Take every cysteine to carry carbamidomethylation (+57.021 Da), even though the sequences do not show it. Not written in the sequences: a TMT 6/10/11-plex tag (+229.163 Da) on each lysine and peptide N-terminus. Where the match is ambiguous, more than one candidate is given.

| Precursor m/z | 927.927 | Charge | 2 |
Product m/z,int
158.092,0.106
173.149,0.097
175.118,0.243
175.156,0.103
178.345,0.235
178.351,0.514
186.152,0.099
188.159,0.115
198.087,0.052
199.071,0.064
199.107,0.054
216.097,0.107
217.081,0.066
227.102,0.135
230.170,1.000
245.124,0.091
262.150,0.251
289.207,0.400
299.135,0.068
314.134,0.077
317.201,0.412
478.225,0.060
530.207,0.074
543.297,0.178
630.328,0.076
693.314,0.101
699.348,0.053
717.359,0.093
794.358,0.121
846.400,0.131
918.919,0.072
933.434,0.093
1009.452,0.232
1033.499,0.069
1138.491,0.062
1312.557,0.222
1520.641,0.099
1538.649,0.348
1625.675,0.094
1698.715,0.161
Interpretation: SPESSESQTSQSESR
Reliability: 99%
Other possibilities: none in contention
Modified residues: only the fixed ones; Chemical formula: C69[13C]4H120N21[15N]O34; Monoisotopic mass: 1853.8442 Da; Matched intensity: 77%; Backbone bonds with an ion: 11 of 14; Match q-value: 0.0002; Observed mass: 1853.839 Da; Stretches of unproven order: P2-E3, S10-Q11, S12-E13
Peak annotations:
158.092  y1-NH3
175.118  y1
198.087  int SQ-H2O
199.071  int ES-H2O
199.107  int PE-CO
216.097  int SQ
217.081  int ES
227.102  int PE
230.170  tag ion
245.124  y2-NH3
262.150  y2
289.207  a1
314.134  int PES
317.201  b1
478.225  y4
530.207  int PESSE
543.297  b3
630.328  b4
693.314  y6
699.348  b5-H2O
717.359  b5
794.358  y7
846.400  b6
918.919  prec-H2O^2
933.434  b7
1009.452  y9
1138.491  y10
1312.557  y12
1520.641  y14-H2O
1538.649  y14

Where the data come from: Organisms in this study: Homo sapiens and Mus musculus. The proteins underwent trypsin digestion. Data were collected with HCD fragmentation on LTQ Orbitrap.